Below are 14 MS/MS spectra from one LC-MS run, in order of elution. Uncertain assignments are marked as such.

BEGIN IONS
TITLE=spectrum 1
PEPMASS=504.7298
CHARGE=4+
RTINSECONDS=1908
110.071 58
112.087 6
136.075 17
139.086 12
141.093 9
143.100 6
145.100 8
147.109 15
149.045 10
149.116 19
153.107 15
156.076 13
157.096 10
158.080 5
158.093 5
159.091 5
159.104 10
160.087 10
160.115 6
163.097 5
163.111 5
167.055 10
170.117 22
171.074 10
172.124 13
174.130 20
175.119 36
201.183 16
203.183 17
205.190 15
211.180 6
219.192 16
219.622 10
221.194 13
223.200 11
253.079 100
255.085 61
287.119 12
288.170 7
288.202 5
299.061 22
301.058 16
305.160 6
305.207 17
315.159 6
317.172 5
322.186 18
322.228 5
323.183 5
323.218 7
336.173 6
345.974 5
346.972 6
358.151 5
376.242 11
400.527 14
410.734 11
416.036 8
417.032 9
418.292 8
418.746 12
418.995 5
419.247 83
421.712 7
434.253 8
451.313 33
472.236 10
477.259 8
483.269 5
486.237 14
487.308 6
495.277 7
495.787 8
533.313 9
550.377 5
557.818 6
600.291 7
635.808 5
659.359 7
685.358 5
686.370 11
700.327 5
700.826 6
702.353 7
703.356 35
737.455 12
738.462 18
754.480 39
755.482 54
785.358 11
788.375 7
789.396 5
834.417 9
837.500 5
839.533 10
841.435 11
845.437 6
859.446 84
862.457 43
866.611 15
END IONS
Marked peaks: y2 +HM 287.119, y3 +A 358.151, b2 +[iTRAQ8plex]-GD 477.259, b4 2+ +HG 336.173, b5 +Y 834.417, b6 2+ +H 486.237, b8 2+ +LD 600.291, b8 3+ 400.527, b9 2+ +A 635.808, b10 2+ +E 700.327, imm. H 110.071, imm. Y 136.075, b10 2+ 13C 700.826
Best hit: [iTRAQ8plex]-GDHGYHLDAEMQAHM
Confidence: fair, 65%
Neutral mass: 2014.890 Da

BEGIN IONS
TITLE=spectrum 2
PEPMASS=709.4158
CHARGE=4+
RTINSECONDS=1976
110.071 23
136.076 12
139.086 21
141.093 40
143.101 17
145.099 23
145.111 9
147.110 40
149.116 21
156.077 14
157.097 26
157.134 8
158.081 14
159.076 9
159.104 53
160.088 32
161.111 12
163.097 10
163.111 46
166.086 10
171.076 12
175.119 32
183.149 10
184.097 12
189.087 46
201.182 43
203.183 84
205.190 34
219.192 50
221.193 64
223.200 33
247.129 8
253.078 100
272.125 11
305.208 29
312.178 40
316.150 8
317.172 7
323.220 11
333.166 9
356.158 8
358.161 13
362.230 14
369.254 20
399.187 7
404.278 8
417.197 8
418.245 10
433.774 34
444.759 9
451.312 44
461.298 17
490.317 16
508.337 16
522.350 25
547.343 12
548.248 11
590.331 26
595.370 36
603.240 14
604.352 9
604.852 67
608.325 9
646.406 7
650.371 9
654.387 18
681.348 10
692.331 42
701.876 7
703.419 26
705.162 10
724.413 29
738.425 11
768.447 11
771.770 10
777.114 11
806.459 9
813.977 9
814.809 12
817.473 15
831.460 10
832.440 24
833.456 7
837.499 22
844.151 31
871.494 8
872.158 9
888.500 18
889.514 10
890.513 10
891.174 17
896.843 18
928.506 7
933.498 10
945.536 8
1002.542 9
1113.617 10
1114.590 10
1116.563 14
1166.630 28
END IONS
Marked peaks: y1 +K[iTRAQ8plex] 451.312, y2 +A 522.350, y4 +TN[Deamidated] 738.425, y9 2+ 813.977, y10 2+ +D 871.494, y11 2+ +N 928.506, b1 2+ +[iTRAQ8plex]-K[iTRAQ8plex] 369.254, b2 2+ +E 433.774, b3 2+ +I 490.317, b4 2+ +N 547.343, b5 2+ +D 604.852, b6 2+ +V 654.387, b8 2+ +VE 768.447, b12 3+ 771.770, precursor-NH3 4+ 705.162, intact tag 305.208
Best hit: [iTRAQ8plex]-K[iTRAQ8plex]EINDVVEK[iTRAQ8plex]ETN[Deamidated]AK[iTRAQ8plex]
Confidence: good, 85%
Formula: C96[13C]28H212N30[15N]4O39 | Cleavages seen: 10 of 13 | Neutral mass: 2833.634 Da

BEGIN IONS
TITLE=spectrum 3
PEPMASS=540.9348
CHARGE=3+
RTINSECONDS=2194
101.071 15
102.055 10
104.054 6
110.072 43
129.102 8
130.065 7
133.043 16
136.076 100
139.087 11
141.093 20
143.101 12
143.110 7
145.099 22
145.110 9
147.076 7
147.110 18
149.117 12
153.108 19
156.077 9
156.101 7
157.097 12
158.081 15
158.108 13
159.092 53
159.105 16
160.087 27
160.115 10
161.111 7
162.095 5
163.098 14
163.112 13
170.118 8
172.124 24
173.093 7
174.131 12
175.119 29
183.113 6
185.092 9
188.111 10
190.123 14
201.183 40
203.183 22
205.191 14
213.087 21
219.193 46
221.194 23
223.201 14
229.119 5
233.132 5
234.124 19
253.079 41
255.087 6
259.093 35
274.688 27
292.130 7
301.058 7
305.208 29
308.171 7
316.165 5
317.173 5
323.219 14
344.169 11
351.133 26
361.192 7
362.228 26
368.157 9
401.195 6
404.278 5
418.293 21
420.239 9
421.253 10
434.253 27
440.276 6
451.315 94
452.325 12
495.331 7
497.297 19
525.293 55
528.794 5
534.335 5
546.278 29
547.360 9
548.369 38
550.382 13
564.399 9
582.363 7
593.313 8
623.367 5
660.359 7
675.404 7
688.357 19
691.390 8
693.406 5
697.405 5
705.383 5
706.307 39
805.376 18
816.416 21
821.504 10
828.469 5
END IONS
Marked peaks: y1 +R 175.119, y2 +W 361.192, y5 +GGA 546.278, y6 +C[Carbamidomethyl] 706.307, y7 +V 805.376, b1 +[iTRAQ8plex]-G 362.228, b2 +Y 525.293, b3 +Y 688.357, b4 +Q 816.416, y2-NH3 344.169, a2 497.297, a3 660.359, imm. Q 101.071, imm. C(cam) 133.043, imm. Y 136.076, imm. W 159.092
Best hit: [iTRAQ8plex]-GYYQVC[Carbamidomethyl]GGAWR
Confidence: firm, 99%
Formula: C66[13C]7H105N20[15N]O19S | Cleavages seen: 8 of 10 | Neutral mass: 1619.783 Da

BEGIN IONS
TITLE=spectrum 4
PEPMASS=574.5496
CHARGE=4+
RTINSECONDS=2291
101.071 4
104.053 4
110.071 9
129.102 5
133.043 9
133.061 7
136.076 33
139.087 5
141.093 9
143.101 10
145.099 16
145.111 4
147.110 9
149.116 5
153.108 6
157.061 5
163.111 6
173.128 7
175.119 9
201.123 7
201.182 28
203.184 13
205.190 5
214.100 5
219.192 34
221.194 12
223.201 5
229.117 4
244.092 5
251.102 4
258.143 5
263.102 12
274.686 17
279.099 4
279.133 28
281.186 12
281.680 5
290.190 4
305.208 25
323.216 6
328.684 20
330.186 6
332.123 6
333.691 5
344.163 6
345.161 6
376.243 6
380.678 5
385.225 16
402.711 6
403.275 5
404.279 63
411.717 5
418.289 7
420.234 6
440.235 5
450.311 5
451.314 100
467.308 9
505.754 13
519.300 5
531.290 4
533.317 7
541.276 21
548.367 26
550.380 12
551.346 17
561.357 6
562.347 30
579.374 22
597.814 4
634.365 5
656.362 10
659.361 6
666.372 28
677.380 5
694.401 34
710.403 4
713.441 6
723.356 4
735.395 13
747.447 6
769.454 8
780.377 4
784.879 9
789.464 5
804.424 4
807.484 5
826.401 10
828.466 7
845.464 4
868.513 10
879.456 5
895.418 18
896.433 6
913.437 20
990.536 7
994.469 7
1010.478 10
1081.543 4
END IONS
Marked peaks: y1 +K[iTRAQ8plex] 451.314, y2 +Q 579.374, y2 2+ 290.190, b3 +[iTRAQ8plex]-RSE 677.380, b5 +AM 879.456, b5 2+ 440.235, b6 2+ +M 505.754, b7 +A 1081.543, b7 2+ 541.276, b8 2+ +L 597.814, b12 2+ 784.879, y2-NH3 562.347, y2-NH3 2+ 281.680, b3-H2O 2+ 330.186, b14-H2O 2+ 913.437, internal-EAM 332.123, imm. Q 101.071, imm. M 104.053, intact tag 305.208
Best hit: [iTRAQ8plex]-RSEAMMALSDGDFQK[iTRAQ8plex] with an M+1 precursor
Confidence: firm, 99%
Formula: C83[13C]14H160N26[15N]2O31S2 | Cleavages seen: 8 of 14 | Neutral mass: 2294.169 Da (M+1 peak)

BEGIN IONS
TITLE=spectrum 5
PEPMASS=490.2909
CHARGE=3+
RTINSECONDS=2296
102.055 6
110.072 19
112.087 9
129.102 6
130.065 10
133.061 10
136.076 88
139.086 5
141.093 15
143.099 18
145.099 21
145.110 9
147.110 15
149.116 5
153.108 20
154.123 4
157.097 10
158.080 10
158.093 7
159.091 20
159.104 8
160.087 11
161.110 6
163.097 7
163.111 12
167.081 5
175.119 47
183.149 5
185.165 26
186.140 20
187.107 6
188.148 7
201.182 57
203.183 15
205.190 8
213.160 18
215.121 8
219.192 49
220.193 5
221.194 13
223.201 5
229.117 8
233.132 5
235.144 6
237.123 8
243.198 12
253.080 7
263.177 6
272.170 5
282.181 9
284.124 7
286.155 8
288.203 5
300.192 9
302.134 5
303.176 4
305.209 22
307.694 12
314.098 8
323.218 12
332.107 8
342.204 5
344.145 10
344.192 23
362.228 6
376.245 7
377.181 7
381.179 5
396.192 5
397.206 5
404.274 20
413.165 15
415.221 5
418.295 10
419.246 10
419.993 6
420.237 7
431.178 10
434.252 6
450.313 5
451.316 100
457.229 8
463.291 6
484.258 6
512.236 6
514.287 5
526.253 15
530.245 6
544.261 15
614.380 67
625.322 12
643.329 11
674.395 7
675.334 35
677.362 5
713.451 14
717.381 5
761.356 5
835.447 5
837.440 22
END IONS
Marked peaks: y1 +K[iTRAQ8plex] 451.316, y2 +Y 614.380, y2 2+ 307.694, y3 +V 713.451, b2 +IV 213.160, b3 +E 342.204, b4 +D 457.229, b5 +S 544.261, b6 +V 643.329, b5-H2O 526.253, b6-H2O 625.322, a2 185.165, internal-SVL-H2O 282.181, internal-DSV-H2O 284.124, internal-SVL 300.192, internal-DSV 302.134, internal-EDS-H2O 314.098, internal-EDS 332.107, internal-VED 344.145, internal-DSVL 415.221, internal-VEDS 431.178, imm. E 102.055, imm. Y 136.076
Best hit: IVEDSVLVYK[iTRAQ8plex]
Confidence: firm, 99%
Formula: C61[13C]7H113N14[15N]O20 | Cleavages seen: 8 of 9 | Neutral mass: 1467.851 Da

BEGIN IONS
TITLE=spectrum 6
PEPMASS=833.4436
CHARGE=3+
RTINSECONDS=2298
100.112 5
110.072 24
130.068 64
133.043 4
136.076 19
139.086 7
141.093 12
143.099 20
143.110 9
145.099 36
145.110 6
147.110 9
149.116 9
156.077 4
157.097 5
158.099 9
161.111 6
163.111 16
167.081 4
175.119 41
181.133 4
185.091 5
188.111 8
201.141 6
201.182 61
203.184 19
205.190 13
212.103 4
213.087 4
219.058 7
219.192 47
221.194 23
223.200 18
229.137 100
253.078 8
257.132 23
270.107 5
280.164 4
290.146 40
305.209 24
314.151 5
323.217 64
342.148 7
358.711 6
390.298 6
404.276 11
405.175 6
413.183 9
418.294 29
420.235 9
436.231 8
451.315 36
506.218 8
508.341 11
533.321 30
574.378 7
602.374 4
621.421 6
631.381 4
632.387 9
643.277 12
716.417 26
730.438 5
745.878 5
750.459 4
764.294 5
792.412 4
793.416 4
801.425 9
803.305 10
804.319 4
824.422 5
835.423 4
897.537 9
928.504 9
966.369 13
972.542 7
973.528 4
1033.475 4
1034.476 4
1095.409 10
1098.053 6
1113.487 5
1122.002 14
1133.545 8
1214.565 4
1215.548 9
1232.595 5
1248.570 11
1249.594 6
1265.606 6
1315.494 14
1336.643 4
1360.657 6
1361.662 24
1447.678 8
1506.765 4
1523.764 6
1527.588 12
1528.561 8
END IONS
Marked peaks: y1 +K[iTRAQ8plex] 451.315, y2 +G 508.341, y3 +I 621.421, y4 +E 750.459, y5 +F 897.537, y10 1506.765, y11 2+ +Y 835.423, b4 631.381, b5 +V 730.438, b10 1336.643, imm. H 110.072, imm. Y 136.076
Best hit: [iTRAQ8plex]-PGTAVVYDNDHQFEIGK[iTRAQ8plex]
Confidence: tentative, 60%
Neutral mass: 2497.309 Da

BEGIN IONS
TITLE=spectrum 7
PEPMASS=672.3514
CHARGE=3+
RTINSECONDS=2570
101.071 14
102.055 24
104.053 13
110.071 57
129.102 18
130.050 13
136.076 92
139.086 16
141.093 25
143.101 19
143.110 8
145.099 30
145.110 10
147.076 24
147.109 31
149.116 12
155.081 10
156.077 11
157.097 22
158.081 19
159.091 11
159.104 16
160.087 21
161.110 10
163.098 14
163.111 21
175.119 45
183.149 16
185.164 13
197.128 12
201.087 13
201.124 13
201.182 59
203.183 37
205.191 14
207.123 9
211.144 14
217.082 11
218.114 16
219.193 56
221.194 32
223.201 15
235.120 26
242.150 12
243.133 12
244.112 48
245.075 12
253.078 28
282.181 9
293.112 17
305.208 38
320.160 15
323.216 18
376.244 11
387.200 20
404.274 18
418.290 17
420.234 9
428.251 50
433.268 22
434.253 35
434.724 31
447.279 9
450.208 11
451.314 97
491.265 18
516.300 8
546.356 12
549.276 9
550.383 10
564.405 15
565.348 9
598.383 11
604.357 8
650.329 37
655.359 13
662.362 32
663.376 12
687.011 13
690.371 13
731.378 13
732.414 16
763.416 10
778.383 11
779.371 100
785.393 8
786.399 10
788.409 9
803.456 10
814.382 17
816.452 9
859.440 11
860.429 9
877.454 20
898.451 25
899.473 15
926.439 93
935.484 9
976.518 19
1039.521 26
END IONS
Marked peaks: y1 +Q 147.076, y2 +A 218.114, y4 +PL 428.251, y6 +PH 662.362, y7 +T 763.416, y8 +N 877.454, y9 +V 976.518, b1 +[iTRAQ8plex]-E 434.253, b3 +TD 650.329, b4 +E 779.371, b5 +F 926.439, b6 +I 1039.521, b13 2+ 899.473, y1-NH3 130.050, y2-NH3 201.087, y8-H2O 859.440, y8-NH3 860.429, b11-H2O 2+ 785.393, a5 898.451, internal-PLA 282.181, internal-NTPH 450.208, imm. Q 101.071, imm. E 102.055, imm. H 110.071
Best hit: [iTRAQ8plex]-ETDEFIVNTPHPLAQ
Confidence: firm, 99%
Formula: C83[13C]7H139N22[15N]O29 | Cleavages seen: 11 of 14 | Neutral mass: 2014.032 Da

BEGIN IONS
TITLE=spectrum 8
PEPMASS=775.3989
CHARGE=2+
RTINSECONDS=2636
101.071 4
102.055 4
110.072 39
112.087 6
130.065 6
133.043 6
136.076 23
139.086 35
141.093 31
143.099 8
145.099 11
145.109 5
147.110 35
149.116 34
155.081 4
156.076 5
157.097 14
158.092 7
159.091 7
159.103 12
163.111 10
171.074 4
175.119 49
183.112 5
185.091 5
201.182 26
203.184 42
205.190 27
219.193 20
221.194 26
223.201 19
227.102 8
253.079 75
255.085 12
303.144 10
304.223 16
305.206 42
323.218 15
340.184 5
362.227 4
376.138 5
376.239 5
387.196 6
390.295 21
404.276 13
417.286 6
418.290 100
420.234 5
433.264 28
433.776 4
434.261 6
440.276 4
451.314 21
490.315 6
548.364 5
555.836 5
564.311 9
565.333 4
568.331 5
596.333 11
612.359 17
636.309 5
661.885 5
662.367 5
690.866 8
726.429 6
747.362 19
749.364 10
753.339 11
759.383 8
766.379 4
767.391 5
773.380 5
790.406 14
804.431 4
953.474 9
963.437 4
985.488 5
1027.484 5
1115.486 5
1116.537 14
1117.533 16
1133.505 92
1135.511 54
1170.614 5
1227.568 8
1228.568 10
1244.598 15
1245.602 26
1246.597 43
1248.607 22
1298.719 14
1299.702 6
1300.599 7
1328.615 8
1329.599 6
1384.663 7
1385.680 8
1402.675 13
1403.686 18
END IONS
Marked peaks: y1 +R 175.119, y4 +LFE 564.311, y6 +PE 790.406, y7 +Y 953.474, y8 +Y 1116.537, b1 +[iTRAQ8plex]-Q 433.264, b2 +Y 596.333, b3 +Y 759.383, b5 +PE 985.488, y1-NH3 158.092, y6-NH3 773.380, y6-NH3 2+ 387.196, a2 568.331, precursor-NH3 2+ 766.379, imm. Q 101.071, imm. E 102.055, imm. R-NH3 112.087, imm. Y 136.076, y8 13C 1117.533
Best hit: [iTRAQ8plex]-QYYPELFER with an M+1 precursor
Confidence: tentative, 55%
Neutral mass: 1548.783 Da (M+1 peak)

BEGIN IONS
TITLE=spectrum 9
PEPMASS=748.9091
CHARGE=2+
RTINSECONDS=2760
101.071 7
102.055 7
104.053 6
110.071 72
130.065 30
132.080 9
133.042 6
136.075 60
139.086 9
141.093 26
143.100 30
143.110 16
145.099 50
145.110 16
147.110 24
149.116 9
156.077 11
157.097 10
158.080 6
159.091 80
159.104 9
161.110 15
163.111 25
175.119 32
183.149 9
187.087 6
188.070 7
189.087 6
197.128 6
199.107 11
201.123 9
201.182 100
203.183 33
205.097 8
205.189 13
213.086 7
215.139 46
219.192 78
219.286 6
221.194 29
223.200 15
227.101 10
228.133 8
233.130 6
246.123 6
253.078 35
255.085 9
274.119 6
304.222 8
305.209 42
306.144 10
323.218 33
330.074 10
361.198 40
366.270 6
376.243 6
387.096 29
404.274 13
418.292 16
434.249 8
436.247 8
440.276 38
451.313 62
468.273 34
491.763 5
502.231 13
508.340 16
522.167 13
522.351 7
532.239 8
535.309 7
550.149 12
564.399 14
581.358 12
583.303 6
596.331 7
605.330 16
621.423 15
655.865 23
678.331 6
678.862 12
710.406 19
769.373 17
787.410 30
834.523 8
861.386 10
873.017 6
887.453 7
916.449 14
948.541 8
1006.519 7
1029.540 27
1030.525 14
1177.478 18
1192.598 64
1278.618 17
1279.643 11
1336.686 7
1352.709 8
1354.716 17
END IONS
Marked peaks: y1 +W 205.097, y2 +T 306.144, y4 +PE 532.239, y6 +VR 787.410, y7 +E 916.449, y8 +L 1029.540, b1 +[iTRAQ8plex]-Y 468.273, b2 +L 581.358, b3 +E 710.406, b7 2+ 596.331, y1-H2O 187.087, b5-NH3 948.541, a1 440.276, imm. E 102.055, imm. Y 136.075, imm. W 159.091
Best hit: [iTRAQ8plex]-YLEVRPETW
Confidence: tentative, 60%
Neutral mass: 1495.804 Da

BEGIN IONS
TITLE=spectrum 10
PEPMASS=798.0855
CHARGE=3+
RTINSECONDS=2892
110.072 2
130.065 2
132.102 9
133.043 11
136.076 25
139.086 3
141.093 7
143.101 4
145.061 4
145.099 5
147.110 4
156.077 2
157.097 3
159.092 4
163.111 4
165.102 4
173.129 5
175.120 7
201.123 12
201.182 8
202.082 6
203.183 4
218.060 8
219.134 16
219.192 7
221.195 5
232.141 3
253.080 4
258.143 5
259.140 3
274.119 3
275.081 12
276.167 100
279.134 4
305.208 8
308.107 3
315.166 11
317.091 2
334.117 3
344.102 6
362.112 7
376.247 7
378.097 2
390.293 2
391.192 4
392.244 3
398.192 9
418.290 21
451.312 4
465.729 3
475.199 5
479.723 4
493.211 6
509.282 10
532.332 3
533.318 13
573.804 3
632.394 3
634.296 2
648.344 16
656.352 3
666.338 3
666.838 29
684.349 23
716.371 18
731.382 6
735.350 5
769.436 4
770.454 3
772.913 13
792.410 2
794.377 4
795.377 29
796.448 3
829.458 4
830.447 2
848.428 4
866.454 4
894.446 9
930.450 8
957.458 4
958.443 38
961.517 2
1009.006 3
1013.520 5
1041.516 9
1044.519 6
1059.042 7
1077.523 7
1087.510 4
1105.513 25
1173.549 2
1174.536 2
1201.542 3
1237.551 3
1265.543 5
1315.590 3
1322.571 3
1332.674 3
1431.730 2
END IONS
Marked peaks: y1 +R 175.120, y2 +T 276.167, y3 +N[Deamidated] 391.192, y5 +GW 634.296, y6 +T 735.350, y7 +L 848.428, y8 +L 961.517, y18 2+ 1009.006, b1 +[iTRAQ8plex]-A 376.247, b3 +GV 532.332, b7 2+ 509.282, b8 2+ +E 573.804, b10 +AD 1332.674, b10 2+ 666.838, b11 +V 1431.730, b11 2+ 716.371, b12 2+ +L 772.913, b13 2+ +L 829.458, b17 2+ 1059.042, y2-NH3 259.140, y14-H2O 2+ 794.377, precursor-NH3 3+ 792.410, imm. W 159.092
Best hit: [iTRAQ8plex]-AGVVRDDEADVLLTGWN[Deamidated]TR
Confidence: firm, 99%
Formula: C96[13C]7H166N29[15N]O35 | Cleavages seen: 12 of 18 | Neutral mass: 2391.235 Da

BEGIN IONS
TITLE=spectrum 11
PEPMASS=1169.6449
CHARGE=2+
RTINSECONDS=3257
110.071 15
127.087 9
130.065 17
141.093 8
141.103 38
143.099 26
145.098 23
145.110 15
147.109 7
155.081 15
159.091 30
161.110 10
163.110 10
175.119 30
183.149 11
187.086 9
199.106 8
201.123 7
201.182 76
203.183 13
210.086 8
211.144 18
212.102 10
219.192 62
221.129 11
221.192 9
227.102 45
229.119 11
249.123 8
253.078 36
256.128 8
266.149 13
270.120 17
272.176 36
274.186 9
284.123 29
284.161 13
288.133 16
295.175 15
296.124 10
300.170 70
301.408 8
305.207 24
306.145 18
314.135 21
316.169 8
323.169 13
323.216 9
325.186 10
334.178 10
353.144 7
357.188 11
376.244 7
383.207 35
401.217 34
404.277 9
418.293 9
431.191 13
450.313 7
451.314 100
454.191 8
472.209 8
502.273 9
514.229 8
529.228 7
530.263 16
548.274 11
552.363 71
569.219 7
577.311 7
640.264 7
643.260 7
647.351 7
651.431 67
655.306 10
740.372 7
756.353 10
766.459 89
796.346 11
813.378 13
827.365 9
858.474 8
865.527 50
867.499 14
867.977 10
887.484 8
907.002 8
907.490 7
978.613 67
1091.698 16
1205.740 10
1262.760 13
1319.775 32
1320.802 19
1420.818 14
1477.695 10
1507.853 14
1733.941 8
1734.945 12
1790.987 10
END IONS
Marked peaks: y1 +K[iTRAQ8plex] 451.314, y2 +T 552.363, y3 +V 651.431, y4 +D 766.459, y5 +V 865.527, y6 +L 978.613, y7 +I 1091.698, y8 +N 1205.740, y9 +G 1262.760, y10 +G 1319.775, y11 +T 1420.818, y12 +S 1507.853, y14 +PE 1733.941, y15 +G 1790.987, b2 +IW 300.170, b3 +T 401.217, y14-H2O 2+ 858.474, y15-NH3 2+ 887.484, b3-H2O 383.207, b7-H2O 813.378, a2 272.176, internal-GP-CO 127.087, internal-GP 155.081, internal-PE-CO 199.106, internal-VT 201.123, internal-TF-CO 221.129, internal-PE 227.102, internal-TF 249.123, internal-WT-H2O 270.120, internal-GPE 284.123, internal-WT 288.133, internal-PES-H2O 296.124, internal-TFG 306.145, internal-PES 314.135, internal-FGPE 431.191, imm. W 159.091, y14 13C 1734.945
Best hit: IWTFGPESTGGNILVDVTK[iTRAQ8plex]
Confidence: good, 90%
Formula: C100[13C]7H168N25[15N]O32 | Cleavages seen: 16 of 18 | Neutral mass: 2337.275 Da

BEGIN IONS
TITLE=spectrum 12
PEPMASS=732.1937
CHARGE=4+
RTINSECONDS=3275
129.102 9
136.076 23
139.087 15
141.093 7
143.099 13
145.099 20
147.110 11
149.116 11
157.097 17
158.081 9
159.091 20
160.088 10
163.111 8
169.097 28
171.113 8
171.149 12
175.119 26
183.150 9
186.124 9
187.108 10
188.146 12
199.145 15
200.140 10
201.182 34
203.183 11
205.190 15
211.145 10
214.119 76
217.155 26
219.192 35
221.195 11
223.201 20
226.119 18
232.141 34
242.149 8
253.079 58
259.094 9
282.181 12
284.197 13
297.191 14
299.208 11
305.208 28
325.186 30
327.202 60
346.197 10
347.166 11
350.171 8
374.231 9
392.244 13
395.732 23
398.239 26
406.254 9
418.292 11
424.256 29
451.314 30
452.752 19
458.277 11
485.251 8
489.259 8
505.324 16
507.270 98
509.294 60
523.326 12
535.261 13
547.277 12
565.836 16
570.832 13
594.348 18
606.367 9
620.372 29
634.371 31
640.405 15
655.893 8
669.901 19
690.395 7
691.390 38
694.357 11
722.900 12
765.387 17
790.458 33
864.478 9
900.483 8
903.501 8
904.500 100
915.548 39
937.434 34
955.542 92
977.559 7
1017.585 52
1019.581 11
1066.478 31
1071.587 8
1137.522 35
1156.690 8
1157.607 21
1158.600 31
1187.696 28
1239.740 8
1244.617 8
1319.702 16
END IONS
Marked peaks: y2 +VV 217.155, y7 640.405, b1 +[iTRAQ8plex]-T 406.254, b2 +V 505.324, b3 +E 634.371, b4 +G 691.390, b5 +V 790.458, b6 +N 904.500, b7 +I 1017.585, b9 +IG 1187.696, y2-H2O 199.145, a3 606.367
Best hit: [iTRAQ8plex]-TVEGVNIIGLAPAISNK[iTRAQ8plex]PGAVVVV
Confidence: good, 90%
Formula: C119[13C]14H229N33[15N]2O37 | Cleavages seen: 10 of 23 | Neutral mass: 2924.746 Da

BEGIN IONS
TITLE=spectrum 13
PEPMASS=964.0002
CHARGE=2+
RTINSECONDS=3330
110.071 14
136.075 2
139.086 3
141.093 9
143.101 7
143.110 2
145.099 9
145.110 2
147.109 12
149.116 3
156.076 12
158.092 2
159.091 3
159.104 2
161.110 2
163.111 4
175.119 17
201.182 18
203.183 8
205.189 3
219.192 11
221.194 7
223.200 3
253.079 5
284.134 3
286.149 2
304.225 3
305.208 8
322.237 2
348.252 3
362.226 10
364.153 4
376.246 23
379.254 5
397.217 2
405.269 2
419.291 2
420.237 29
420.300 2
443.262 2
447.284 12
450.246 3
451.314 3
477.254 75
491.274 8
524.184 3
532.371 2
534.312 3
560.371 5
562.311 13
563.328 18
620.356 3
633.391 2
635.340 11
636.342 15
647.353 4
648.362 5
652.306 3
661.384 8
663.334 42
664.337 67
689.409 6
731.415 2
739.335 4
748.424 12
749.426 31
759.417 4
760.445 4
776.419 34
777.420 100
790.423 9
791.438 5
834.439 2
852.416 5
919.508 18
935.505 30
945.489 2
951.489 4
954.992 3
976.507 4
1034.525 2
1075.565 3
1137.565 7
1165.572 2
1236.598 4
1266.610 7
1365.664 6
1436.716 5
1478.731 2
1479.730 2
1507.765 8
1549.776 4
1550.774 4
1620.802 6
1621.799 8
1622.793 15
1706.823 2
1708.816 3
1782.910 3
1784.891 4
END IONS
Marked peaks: y1 +R 175.119, y4 +FGA 450.246, y5 +L 563.328, y7 +LD 791.438, y9 +NE 1034.525, y10 +M 1165.572, y11 +A 1236.598, y12 +E 1365.664, y13 +L 1478.731, y14 +A 1549.776, b1 +[iTRAQ8plex]-A 376.246, b2 +A 447.284, b3 +L 560.371, b4 +E 689.409, b5 +A 760.445, y1-NH3 158.092, y3-NH3 286.149, a1 348.252, a2 419.291, a3 532.371, y13 13C 1479.730, y14 13C 1550.774
Best hit: [iTRAQ8plex]-AALEAMNELDLFGAR with an M+2 precursor
Confidence: good, 90%
Formula: C77[13C]7H137N22[15N]O26S | Cleavages seen: 10 of 14 | Neutral mass: 1925.986 Da (M+2 peak)

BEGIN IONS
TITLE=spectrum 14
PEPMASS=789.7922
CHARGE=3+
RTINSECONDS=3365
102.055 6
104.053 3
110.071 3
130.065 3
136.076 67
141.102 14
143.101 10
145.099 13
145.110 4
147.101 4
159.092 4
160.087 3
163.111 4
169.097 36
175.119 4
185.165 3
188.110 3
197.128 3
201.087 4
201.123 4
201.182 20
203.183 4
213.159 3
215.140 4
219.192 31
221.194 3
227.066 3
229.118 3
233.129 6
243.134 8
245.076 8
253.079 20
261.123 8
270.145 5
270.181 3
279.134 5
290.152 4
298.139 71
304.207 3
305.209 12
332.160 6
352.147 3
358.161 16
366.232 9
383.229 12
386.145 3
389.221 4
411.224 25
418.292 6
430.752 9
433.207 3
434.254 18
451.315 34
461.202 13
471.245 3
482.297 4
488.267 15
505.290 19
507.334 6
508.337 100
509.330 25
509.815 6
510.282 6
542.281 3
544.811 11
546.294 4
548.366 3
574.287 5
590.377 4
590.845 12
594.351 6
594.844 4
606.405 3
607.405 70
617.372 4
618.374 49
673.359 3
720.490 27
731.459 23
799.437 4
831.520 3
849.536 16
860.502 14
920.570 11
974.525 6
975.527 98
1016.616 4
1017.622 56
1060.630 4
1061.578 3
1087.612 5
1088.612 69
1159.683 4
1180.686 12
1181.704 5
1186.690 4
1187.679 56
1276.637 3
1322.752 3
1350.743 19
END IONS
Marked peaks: y1 +K[iTRAQ8plex] 451.315, y2 +G 508.337, y3 +V 607.405, y3 2+ 304.207, y4 +I 720.490, y5 +E 849.536, y6 +A 920.570, y7 +P 1017.622, y8 +Y 1180.686, y8 2+ 590.845, b1 +[iTRAQ8plex]-E 434.254, b2 +A 505.290, b3 +I 618.374, b4 +L 731.459, b5 +E 860.502, b6 +D 975.527, b7 +L 1088.612, b8 +V 1187.679, b9 +Y 1350.743, y5-H2O 831.520, a3 590.377, a8 1159.683, a9 1322.752, internal-PA-CO 141.102, internal-PA 169.097, internal-LV-CO 185.165, internal-AE 201.087, internal-DL-CO 201.123, internal-LV 213.159, internal-LE-CO 215.140, internal-ED-H2O 227.066, internal-DL 229.118, internal-YP-CO 233.129, internal-LE 243.134, internal-ED 245.076, internal-YP 261.123, internal-IVG 270.181, internal-PAE 298.139, internal-YPA 332.160, internal-LED 358.161, internal-PAEI 411.224, internal-YPAE 461.202, internal-ILED 471.245, imm. E 102.055, imm. Y 136.076
Best hit: [iTRAQ8plex]-EAILEDLVYPAEIVGK[iTRAQ8plex]
Confidence: firm, 99%
Formula: C95[13C]14H179N23[15N]2O32 | Cleavages seen: 15 of 15 | Neutral mass: 2366.355 Da

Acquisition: Material from Penaeus vannamei was analysed. Sample details: material: hepatopancreas; treatment: white spot syndrome virus infection; time: 12 h post infection. Protease: trypsin. What were the spectra measured on? Q Exactive HF.